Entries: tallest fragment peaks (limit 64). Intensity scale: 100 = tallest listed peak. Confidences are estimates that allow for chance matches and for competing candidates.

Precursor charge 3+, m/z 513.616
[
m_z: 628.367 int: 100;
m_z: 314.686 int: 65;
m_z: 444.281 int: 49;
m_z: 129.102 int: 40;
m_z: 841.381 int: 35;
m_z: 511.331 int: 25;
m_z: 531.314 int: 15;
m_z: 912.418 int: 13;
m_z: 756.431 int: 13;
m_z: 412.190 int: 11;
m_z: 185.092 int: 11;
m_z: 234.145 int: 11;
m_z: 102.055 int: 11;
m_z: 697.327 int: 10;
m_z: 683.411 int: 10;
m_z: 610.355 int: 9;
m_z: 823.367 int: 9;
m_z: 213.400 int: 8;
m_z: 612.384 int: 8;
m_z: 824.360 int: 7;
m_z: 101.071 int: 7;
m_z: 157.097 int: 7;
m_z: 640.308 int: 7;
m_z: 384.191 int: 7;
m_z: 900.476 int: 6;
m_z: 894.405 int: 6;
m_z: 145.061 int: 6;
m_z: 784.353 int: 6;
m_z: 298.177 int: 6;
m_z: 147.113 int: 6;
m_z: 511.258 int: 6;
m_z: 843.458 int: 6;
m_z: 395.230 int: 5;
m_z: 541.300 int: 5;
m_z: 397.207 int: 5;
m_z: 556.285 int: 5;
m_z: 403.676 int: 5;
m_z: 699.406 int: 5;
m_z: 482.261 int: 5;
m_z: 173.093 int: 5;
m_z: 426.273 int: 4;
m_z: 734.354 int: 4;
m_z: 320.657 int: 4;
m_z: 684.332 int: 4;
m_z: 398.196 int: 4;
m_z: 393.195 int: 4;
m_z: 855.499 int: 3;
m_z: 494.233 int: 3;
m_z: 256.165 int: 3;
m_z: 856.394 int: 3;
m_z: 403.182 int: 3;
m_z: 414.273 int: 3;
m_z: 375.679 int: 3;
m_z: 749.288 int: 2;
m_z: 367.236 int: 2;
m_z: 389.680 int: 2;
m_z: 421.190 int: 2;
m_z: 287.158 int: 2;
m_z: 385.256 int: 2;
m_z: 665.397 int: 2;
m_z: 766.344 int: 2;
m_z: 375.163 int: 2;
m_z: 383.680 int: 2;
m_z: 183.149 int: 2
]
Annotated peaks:
147.113 y1
414.273 y4
511.331 y5
256.165 y5²⁺
612.384 y6
683.411 y7
855.499 y9
556.285 b5
684.332 b6
393.195 b7²⁺
129.102 y1-H2O
298.177 y6-NH3²⁺
665.397 y7-H2O
384.191 b7-H2O²⁺
173.093 a2
101.071 immonium Q
102.055 immonium E
First choice: AERQAQTAATPPVAK - 0.90
Molecular formula: C65H111N21O22 | Calculated monoisotopic mass: 1537.8213 Da | Explained intensity: 23% | Bond coverage: 8 of 14 | Organism: Mus musculus | Neutral mass: 1537.826 Da | Order not fixed by the main ion series: A1-A5, P12-A14
Another precursor seems to contribute: KPGNNEGSGAPSPLSK [z=3] - y2 234.145, y4 444.281, y5 531.314, y6 628.367, b6 640.308, b7 697.327, y7 699.406, y8 756.431, b9 841.381, y9 843.458, y10 900.476, b10 912.418

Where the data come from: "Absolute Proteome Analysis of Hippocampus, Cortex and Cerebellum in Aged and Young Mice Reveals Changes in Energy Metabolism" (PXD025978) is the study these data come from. Sample from Mus musculus. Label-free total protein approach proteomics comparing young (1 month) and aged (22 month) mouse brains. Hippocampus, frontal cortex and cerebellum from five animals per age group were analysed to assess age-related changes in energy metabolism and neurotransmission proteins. Sample conditions: strain: C57BL/10J; extract: SDS lysate, MED FASP LysC and trypsin digest. Proteins were subjected to digestion with trypsin. Spectra from Q Exactive HF, fragmentation method HCD.